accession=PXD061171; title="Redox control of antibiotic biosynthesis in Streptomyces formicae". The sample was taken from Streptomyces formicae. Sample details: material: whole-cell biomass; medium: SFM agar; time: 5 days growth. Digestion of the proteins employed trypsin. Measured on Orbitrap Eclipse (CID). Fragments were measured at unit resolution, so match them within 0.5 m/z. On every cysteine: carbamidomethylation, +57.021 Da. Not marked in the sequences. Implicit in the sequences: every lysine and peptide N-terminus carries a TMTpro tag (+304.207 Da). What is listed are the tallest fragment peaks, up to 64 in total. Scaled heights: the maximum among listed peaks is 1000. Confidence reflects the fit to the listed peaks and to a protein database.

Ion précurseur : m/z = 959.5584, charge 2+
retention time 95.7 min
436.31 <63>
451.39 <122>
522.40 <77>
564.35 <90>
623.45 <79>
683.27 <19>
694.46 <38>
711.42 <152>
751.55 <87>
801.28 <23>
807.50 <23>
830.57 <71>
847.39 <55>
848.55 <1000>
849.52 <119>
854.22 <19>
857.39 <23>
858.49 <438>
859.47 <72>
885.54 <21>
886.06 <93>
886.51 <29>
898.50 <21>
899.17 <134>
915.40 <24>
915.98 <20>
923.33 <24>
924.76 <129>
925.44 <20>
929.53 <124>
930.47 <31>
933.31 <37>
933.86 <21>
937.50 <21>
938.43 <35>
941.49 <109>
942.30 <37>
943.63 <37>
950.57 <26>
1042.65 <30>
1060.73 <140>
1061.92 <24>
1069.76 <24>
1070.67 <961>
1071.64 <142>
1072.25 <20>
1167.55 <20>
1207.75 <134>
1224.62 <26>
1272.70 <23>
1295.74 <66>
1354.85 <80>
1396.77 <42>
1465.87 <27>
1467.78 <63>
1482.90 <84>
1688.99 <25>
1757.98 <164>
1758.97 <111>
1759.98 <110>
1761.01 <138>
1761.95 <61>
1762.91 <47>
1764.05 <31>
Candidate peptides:
* MQFFVLPGATAK: 99%
Elemental formula: C78[13C]14H146N16[15N]4O21S | Calculated mass: 1917.1043 Da | Precursor mass error: -1.1 ppm | Residues whose order the peaks leave open: V5-L6
Annotated peaks: y(1) at 451.39 | y(2) at 522.40 | y(3) at 623.45 | y(5) at 751.55 | y(6) at 848.55 | y(8) at 1060.73 | y(9) at 1207.75 | y(10) at 1354.85 | y(11) at 1482.90 | b(1) at 436.31 | b(2) at 564.35 | b(3) at 711.42 | b(4) at 858.49 | b(6) at 1070.67 | b(7) at 1167.55 | b(8) at 1224.62 | b(9) at 1295.74 | b(10) at 1396.77 | b(11) at 1467.78 | y(7)-H2O at 943.63 | y(11)-NH3 at 1465.87 | a(5) at 929.53 | p-H2O(2+) at 950.57 | y(6) 13C at 849.52 | b(4) 13C at 859.47 | y(8) 13C at 1061.92 | b(6) 13C at 1071.64